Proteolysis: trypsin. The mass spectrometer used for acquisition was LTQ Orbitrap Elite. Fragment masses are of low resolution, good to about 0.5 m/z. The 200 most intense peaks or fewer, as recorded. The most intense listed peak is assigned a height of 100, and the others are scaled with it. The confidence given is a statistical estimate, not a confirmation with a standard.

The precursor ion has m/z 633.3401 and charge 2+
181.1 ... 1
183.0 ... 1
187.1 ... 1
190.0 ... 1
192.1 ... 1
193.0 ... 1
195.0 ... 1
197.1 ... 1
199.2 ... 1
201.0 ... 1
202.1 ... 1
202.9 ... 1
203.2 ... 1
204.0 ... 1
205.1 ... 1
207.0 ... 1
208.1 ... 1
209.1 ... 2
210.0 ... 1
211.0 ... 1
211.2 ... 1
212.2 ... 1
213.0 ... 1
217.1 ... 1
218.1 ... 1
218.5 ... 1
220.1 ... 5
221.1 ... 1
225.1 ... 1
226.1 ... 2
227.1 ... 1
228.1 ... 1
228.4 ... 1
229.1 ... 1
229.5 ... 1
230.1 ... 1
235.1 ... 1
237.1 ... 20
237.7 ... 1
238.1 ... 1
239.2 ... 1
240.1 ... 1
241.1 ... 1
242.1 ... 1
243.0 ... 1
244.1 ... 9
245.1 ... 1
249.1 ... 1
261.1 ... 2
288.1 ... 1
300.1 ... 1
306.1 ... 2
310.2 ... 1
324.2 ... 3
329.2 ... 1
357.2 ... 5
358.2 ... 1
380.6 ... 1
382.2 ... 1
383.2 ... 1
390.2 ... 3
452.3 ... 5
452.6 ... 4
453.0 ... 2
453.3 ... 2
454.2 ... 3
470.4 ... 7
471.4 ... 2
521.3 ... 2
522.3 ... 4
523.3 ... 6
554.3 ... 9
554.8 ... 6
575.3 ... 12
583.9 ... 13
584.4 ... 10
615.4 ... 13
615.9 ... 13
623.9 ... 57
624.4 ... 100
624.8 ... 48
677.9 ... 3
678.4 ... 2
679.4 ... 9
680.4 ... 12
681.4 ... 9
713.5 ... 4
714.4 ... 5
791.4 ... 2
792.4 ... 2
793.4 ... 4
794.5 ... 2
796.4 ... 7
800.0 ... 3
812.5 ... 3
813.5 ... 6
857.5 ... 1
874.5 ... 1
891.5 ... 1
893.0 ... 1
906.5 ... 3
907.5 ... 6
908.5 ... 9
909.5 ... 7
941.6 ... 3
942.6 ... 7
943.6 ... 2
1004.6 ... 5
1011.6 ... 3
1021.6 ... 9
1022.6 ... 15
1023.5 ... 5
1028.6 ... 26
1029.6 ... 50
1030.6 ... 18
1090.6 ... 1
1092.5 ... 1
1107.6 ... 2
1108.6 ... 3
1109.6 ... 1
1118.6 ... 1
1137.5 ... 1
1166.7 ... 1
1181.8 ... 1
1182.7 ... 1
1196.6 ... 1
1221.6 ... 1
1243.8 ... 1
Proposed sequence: VHSEVEN[+0.9840]ILPK, 0.90
Formula: C56H92N14O19
Calculated mass: 1264.6663 Da
Precursor error: -0.5 ppm
Matched intensity: 48%
Backbone bonds with an ion: 9 of 10
Annotation:
244.1	y2
357.2	y3
470.4	y4
714.4	y6
813.5	y7
942.6	y8
1029.6	y9
583.9	y10²⁺
237.1	b2
324.2	b3
681.4	b6
796.4	b7
909.5	b8
1022.6	b9
452.3	y4-H2O
1011.6	y9-H2O
306.1	b3-H2O
1004.6	b9-H2O
209.1	a2
624.4	p-H2O²⁺
358.2	y3 13C
471.4	y4 13C
943.6	y8 13C
1023.5	b9 13C
1030.6	y9 13C